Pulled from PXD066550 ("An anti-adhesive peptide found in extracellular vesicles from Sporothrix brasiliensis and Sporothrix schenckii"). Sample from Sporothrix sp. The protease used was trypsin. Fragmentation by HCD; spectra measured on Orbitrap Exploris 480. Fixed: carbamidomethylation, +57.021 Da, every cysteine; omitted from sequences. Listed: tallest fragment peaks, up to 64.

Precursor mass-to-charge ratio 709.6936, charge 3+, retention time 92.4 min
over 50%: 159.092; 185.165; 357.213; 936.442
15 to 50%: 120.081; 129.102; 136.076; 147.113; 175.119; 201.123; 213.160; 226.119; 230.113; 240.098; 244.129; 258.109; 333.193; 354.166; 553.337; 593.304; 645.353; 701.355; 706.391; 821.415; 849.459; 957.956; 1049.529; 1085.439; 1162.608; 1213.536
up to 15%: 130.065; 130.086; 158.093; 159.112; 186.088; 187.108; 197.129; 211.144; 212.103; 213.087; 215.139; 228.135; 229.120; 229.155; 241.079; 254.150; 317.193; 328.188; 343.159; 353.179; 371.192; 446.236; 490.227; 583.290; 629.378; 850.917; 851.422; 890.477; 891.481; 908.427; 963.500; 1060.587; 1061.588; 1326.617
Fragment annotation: 147.113 -> y1, 333.193 -> y2, 583.290 -> y4, 1085.439 -> y8, 1213.536 -> y9, 1326.617 -> y10, 850.917 -> y13^2, 908.427 -> y14^2, 957.956 -> y15^2, 213.160 -> b2, 129.102 -> y1-H2O, 130.086 -> y1-NH3, 185.165 -> a2, 328.188 -> int. LVD, 343.159 -> int. DIN, 357.213 -> int. LKD, 490.227 -> int. DINF, 120.081 -> immonium F, 136.076 -> immonium Y, 159.092 -> immonium W, 851.422 -> y13^2 13C
Call: VLVDINFLKDEEESYWK
Confidence: 0.99
PTMs: none; Error: +0.8 ppm; Bonds covered: 9 of 16; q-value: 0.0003